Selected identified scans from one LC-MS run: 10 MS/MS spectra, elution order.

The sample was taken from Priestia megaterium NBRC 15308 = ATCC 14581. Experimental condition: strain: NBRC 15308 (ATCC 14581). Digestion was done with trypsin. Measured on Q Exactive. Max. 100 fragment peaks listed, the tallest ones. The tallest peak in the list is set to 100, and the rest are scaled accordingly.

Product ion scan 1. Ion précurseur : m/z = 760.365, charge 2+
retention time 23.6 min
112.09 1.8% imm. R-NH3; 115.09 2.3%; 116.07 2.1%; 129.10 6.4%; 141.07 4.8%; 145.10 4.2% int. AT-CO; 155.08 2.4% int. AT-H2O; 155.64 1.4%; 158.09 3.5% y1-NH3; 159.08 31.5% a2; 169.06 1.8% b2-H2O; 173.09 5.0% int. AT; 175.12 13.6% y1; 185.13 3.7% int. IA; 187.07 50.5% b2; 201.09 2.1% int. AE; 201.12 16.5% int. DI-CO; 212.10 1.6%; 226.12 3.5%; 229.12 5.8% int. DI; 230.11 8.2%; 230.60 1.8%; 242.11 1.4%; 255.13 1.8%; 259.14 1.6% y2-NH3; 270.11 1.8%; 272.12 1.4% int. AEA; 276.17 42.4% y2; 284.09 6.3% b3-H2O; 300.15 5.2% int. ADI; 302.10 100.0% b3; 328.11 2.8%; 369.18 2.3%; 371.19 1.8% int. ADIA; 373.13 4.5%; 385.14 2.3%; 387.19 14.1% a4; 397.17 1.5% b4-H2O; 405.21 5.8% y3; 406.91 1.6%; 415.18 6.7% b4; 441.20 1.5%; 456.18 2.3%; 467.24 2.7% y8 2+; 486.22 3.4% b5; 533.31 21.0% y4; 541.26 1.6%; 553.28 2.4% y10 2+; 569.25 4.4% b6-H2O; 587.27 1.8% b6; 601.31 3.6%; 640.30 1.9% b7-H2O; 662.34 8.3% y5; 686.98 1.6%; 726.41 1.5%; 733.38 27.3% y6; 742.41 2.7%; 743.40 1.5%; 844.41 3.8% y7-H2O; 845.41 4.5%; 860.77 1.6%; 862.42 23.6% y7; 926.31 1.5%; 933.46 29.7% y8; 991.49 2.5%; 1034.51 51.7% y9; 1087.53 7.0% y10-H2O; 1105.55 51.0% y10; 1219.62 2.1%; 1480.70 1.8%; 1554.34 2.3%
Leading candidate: DADIATAEAEKETR (confident, 99%)
Measured neutral mass: 1518.715 Da
Stretches of unproven order: D1-A2

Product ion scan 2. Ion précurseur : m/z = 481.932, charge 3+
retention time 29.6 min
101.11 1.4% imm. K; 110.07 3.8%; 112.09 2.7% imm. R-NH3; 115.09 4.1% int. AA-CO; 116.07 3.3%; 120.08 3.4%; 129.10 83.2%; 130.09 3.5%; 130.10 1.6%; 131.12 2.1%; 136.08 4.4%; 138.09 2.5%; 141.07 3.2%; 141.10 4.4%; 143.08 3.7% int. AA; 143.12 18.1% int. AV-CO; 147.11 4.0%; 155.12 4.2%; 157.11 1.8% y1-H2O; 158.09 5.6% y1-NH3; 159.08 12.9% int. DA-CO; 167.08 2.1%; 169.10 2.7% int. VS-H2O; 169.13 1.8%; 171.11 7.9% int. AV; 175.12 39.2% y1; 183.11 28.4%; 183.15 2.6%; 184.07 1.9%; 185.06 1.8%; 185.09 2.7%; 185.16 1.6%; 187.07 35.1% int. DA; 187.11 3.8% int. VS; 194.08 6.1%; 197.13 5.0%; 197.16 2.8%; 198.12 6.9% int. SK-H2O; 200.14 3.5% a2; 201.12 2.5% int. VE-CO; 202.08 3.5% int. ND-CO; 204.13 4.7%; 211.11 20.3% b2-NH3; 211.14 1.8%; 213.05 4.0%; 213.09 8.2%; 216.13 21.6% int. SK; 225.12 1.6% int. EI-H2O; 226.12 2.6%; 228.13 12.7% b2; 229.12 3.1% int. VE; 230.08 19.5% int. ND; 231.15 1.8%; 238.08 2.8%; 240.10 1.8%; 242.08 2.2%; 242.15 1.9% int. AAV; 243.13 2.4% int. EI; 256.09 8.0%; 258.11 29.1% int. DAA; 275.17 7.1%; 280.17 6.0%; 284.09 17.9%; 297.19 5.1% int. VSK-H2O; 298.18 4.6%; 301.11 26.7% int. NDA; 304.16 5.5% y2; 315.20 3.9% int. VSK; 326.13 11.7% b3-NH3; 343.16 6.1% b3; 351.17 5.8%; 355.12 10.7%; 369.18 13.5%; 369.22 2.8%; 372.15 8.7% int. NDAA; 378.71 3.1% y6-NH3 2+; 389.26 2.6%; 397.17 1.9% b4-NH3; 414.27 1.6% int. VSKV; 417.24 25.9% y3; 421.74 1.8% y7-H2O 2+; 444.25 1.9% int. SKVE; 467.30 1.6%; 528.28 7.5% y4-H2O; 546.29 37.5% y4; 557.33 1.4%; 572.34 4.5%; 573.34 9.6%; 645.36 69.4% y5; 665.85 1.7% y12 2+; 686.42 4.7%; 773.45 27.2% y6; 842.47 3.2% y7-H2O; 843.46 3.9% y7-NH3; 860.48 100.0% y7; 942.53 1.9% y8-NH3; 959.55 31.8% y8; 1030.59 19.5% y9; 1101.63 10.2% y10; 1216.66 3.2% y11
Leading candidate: LNDAAVSKVEIER (confident, 99%)
Measured neutral mass: 1442.774 Da
Stretches of unproven order: none
Probably mixed in: KFLPSIAGK, charge 2, m/z 480.80; its peaks: 147.11 y1; 204.13 y2; 275.17 y3; 389.26 b3; 572.34 y6; 573.34 b5; 686.42 b6

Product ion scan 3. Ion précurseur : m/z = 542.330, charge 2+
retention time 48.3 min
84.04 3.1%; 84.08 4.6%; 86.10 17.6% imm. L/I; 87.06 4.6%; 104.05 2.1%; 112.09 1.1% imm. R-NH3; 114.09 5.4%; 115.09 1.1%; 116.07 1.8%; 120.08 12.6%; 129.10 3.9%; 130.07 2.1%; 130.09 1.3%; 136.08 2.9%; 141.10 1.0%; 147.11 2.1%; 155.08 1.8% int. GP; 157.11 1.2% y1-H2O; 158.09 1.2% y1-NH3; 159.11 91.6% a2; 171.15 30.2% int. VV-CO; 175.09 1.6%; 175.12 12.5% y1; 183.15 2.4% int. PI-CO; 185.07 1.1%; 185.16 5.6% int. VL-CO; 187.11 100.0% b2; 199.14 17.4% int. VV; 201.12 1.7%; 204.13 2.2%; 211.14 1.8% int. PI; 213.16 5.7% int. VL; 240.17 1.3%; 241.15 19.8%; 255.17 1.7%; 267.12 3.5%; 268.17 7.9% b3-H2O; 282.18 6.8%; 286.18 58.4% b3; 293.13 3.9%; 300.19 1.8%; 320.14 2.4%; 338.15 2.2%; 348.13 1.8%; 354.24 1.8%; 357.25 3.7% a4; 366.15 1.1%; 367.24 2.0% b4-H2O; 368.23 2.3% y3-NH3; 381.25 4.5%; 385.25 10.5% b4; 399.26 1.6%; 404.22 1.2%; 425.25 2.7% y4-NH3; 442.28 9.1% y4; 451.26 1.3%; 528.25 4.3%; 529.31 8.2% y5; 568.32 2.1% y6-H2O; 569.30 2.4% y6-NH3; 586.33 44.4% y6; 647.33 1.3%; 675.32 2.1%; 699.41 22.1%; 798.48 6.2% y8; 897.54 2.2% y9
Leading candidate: SVVVLGSGPIR (confident, 99%)
Measured neutral mass: 1082.645 Da
Stretches of unproven order: S1-V2, G8-I10

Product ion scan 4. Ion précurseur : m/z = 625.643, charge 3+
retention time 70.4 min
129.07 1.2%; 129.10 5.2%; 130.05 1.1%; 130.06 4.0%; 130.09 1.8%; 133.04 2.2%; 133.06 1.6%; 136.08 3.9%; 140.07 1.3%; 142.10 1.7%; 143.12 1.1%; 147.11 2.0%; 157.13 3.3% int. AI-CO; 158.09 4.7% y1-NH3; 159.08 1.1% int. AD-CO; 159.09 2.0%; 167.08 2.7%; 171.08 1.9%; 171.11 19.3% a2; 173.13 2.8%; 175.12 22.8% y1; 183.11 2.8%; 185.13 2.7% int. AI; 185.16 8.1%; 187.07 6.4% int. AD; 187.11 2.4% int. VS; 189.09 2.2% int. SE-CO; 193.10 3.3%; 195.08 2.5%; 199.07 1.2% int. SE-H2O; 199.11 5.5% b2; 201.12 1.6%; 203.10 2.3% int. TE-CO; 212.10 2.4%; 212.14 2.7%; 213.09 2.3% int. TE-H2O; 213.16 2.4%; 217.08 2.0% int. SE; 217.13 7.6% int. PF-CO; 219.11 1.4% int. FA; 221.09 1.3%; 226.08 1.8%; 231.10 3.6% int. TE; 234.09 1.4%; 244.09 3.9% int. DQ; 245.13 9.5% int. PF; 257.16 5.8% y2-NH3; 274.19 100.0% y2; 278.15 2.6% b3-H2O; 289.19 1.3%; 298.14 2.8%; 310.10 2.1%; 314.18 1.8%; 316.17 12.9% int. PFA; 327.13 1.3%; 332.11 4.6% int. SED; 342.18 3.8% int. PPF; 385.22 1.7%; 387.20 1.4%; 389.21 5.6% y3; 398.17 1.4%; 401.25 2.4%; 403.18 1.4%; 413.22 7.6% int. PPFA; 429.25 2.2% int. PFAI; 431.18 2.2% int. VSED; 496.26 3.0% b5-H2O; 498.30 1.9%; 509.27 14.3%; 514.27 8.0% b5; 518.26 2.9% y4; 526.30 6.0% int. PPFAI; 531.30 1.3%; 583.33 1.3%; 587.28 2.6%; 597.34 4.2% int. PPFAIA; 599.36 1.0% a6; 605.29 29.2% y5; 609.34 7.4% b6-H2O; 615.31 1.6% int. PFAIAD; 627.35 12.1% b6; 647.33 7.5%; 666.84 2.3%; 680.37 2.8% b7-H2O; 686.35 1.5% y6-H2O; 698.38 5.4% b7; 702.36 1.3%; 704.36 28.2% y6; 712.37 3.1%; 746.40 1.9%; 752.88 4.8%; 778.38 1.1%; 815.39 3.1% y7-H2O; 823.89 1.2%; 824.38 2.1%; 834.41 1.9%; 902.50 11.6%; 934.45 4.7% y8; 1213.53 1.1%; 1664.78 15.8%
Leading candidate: TPPFAIADQTEVSEDVR (confident, 99%)
Measured neutral mass: 1873.907 Da
Stretches of unproven order: T1-P2, P3-A5, D8-Q9, T10-E11

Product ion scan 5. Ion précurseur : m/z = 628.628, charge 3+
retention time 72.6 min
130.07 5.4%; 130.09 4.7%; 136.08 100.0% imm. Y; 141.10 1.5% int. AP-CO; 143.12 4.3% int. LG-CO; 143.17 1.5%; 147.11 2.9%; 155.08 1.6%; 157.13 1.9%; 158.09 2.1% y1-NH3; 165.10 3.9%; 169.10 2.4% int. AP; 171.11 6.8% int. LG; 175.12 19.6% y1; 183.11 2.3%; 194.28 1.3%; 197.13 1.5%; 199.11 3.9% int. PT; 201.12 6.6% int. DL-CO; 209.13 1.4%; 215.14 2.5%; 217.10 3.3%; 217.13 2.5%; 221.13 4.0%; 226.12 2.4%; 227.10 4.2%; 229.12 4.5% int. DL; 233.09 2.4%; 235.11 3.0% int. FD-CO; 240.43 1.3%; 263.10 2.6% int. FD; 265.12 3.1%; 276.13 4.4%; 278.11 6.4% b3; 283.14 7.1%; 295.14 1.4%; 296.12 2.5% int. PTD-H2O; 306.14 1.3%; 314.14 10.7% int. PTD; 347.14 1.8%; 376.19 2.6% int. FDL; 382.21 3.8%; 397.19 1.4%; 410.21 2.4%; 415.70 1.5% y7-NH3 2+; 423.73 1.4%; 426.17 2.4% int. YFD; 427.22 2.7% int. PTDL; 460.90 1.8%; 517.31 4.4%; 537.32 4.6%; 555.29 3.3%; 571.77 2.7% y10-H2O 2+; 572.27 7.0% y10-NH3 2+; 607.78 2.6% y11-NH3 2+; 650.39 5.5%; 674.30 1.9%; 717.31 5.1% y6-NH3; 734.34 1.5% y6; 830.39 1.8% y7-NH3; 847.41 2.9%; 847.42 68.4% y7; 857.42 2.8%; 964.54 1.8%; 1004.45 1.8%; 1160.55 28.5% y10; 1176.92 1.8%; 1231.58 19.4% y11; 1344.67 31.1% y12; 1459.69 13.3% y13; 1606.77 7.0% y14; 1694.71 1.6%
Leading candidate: GGYFDLAPTDLGENCRR (confident, 99%)
Measured neutral mass: 1882.862 Da
Stretches of unproven order: G1-Y3, P8-D10, G12-R16

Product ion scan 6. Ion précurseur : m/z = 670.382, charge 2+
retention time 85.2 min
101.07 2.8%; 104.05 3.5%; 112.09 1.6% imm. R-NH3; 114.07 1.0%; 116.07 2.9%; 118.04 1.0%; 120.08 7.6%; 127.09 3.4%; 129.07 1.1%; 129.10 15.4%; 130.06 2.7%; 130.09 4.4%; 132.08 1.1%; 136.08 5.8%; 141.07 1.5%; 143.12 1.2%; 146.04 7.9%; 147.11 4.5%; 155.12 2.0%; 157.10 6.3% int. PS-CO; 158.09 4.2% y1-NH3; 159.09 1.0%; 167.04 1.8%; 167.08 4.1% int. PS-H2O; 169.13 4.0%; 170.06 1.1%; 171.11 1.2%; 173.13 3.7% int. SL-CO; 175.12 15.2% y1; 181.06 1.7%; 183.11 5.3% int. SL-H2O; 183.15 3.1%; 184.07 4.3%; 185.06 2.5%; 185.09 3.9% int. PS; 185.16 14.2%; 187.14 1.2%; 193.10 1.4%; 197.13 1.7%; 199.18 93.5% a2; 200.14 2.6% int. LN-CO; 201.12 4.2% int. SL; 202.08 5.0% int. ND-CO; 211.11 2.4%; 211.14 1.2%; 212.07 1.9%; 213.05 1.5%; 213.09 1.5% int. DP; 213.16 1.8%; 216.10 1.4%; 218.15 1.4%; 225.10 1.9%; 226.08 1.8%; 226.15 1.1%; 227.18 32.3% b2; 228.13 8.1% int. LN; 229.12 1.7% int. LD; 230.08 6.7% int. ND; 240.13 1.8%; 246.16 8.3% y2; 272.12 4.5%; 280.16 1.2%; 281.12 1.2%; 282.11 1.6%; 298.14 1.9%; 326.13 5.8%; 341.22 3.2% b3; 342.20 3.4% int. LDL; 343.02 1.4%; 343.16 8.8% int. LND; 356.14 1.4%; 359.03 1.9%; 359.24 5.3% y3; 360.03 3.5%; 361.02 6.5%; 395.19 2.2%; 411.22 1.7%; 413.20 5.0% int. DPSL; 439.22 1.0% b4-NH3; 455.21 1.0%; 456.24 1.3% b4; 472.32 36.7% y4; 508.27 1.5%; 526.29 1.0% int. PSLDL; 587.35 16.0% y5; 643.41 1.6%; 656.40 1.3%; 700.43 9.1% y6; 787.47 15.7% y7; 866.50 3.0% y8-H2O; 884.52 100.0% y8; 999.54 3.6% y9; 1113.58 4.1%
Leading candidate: ILNDPSLDLLAR (confident, 99%)
Measured neutral mass: 1338.749 Da
Stretches of unproven order: none

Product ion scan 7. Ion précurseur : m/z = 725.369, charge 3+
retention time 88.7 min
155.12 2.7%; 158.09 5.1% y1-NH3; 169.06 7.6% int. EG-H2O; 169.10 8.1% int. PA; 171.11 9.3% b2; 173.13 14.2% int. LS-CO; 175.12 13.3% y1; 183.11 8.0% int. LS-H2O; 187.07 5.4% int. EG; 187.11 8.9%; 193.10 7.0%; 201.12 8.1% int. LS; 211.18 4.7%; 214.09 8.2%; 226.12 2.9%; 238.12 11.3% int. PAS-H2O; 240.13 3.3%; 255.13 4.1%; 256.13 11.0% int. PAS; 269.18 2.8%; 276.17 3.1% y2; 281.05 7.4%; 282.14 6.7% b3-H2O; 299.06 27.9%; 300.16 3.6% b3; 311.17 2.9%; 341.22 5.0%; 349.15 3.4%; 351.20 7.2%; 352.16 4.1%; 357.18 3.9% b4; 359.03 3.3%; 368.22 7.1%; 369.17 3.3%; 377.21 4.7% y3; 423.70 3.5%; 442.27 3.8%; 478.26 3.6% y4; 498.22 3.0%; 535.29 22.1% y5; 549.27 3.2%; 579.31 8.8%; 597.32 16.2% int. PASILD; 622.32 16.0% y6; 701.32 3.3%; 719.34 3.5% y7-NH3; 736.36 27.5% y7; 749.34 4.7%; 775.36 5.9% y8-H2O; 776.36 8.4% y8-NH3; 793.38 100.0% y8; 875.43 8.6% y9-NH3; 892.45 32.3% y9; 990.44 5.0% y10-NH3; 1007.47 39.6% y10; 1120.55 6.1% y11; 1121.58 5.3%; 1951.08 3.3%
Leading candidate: GIEGLSEPASILDVGNSGTTTR (confident, 99%)
Measured neutral mass: 2173.085 Da
Stretches of unproven order: G1-I2, L5-I11

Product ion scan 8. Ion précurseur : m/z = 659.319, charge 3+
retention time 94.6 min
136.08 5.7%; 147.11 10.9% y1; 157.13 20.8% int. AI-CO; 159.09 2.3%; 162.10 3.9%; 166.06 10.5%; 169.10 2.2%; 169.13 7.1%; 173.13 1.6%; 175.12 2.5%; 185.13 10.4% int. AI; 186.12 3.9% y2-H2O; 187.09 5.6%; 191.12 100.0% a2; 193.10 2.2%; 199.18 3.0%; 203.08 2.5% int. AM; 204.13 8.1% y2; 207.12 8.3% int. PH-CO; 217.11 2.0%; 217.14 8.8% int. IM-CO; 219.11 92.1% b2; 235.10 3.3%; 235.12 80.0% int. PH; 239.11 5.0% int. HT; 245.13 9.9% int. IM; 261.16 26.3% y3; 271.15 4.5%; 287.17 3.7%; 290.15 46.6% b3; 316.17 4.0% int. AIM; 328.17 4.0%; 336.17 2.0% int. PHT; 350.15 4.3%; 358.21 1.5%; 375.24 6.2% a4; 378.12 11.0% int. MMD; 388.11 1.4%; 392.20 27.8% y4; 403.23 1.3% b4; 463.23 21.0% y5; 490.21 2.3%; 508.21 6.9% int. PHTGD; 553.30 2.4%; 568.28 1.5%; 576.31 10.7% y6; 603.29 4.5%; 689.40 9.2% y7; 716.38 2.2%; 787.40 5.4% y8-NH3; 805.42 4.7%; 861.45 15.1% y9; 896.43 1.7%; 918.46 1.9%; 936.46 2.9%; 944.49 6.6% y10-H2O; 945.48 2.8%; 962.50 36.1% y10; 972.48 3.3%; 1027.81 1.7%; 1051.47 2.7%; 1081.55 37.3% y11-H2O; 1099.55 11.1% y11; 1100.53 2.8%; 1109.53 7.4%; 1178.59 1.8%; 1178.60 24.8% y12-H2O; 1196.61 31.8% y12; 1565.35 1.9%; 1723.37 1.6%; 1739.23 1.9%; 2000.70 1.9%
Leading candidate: AFAIMMDPHTGDILAMGGK (confident, 99%)
Measured neutral mass: 1974.935 Da
Stretches of unproven order: A1-F2, M5-D7, G11-D12

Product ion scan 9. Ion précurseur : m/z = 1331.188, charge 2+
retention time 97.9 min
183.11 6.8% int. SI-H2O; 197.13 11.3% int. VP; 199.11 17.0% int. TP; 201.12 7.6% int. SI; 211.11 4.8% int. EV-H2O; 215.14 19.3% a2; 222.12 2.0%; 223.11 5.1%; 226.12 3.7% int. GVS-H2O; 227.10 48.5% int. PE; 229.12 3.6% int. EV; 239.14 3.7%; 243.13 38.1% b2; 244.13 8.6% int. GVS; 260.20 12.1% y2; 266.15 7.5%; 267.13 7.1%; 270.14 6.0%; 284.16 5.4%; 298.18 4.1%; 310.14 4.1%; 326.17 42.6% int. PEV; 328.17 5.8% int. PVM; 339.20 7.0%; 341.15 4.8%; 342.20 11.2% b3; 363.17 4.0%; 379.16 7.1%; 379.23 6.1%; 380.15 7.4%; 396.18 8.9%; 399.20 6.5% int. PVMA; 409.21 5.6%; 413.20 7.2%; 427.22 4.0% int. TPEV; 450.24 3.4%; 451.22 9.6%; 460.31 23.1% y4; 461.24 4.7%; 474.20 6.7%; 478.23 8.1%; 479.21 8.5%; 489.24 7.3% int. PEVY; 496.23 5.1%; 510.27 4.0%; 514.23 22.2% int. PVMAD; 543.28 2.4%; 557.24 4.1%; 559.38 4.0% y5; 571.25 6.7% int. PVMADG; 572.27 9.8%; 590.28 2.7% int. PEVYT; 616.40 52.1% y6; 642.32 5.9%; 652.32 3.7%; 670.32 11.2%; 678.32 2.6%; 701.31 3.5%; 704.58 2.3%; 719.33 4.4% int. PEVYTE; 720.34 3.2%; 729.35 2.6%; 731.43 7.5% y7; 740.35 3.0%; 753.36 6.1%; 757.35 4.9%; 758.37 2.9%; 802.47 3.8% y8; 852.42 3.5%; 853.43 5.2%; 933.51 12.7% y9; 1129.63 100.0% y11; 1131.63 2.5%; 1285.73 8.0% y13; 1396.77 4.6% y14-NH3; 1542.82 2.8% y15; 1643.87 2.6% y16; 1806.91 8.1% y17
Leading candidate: LEVSTPEVYTEQGVPVMADGVSIIK (confident, 99%)
Measured neutral mass: 2660.361 Da
Stretches of unproven order: L1-E2, S4-V8, E11-Q12, G13-V14, P15-V16, S22-I23, I24-K25

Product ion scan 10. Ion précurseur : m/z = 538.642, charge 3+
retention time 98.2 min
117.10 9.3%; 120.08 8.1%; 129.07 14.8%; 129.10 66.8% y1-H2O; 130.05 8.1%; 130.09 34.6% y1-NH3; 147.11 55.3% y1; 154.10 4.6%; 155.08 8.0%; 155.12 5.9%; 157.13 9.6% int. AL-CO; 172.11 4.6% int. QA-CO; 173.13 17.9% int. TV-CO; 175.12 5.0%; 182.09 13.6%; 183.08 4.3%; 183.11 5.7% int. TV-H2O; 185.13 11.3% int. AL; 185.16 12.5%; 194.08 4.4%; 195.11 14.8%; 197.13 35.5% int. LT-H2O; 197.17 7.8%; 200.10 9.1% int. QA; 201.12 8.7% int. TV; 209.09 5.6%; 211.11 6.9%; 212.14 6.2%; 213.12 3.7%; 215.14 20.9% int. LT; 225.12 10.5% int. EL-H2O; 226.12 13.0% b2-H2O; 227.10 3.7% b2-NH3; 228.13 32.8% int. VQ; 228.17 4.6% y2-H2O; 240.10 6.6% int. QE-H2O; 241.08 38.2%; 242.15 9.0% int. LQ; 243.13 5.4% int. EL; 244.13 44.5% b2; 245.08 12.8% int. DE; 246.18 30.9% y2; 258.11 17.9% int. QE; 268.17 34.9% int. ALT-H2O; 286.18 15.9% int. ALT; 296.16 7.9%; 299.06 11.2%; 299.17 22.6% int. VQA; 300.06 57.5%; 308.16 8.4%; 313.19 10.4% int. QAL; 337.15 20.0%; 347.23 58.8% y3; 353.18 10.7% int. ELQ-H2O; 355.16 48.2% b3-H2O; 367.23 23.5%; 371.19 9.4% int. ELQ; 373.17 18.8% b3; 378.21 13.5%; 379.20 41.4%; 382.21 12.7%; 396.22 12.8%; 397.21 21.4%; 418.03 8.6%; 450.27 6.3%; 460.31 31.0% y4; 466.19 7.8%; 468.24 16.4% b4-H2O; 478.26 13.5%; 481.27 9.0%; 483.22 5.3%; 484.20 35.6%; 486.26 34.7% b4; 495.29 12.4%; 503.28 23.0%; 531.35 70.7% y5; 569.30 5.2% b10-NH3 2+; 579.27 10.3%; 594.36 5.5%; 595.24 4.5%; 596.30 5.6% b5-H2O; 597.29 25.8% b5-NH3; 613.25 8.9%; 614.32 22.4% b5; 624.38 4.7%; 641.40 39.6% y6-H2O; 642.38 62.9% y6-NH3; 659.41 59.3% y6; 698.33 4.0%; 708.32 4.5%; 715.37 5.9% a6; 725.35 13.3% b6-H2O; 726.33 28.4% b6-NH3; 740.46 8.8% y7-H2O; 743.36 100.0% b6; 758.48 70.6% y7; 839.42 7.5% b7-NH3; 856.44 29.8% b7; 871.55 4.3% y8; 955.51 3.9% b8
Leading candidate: KDELQEIVQALTVK (confident, 99%)
Measured neutral mass: 1612.904 Da
Stretches of unproven order: K1-D2